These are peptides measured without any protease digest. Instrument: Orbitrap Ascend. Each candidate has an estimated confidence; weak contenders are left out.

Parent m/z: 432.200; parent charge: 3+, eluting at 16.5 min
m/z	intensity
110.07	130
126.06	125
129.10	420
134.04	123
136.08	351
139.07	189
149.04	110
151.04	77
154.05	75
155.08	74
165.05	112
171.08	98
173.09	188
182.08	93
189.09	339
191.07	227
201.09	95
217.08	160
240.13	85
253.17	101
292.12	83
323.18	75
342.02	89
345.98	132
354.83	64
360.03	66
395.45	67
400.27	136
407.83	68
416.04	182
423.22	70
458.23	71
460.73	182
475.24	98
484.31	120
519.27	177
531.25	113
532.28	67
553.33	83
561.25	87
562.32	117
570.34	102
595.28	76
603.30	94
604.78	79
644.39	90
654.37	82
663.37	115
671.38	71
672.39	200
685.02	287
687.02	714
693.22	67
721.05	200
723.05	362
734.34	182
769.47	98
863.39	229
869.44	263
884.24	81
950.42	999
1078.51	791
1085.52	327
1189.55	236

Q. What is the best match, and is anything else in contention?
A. {"SEKSEMQRHY": "secure, 99%"}

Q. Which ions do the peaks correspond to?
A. {"182.08": "y1", "475.24": "y3", "603.30": "y4", "734.34": "y5", "863.39": "y6", "950.42": "y7", "1078.51": "y8", "217.08": "b2", "173.09": "b3++", "561.25": "b5", "531.25": "y8-NH3++", "1189.55": "y9-H2O", "595.28": "y9-H2O++", "189.09": "a2", "110.07": "imm(H)", "136.08": "imm(Y)"}

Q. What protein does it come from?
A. TLE family member 5 (TLE5, Q08117), residues 52 to 61.